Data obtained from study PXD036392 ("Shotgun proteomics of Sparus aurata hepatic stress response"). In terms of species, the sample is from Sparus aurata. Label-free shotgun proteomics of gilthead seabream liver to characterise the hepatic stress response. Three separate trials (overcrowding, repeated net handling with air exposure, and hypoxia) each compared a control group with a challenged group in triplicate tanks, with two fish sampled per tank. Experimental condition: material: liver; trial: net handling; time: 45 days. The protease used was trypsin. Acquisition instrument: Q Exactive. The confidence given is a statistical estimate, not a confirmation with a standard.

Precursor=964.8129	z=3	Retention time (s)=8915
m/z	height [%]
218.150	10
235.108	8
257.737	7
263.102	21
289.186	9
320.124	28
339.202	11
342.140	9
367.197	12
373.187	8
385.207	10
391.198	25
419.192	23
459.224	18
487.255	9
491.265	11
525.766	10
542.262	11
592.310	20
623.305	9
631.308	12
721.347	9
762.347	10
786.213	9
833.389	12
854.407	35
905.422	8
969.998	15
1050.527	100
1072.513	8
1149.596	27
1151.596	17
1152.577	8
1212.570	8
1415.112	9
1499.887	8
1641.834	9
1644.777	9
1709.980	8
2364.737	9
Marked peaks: -
ID: unidentified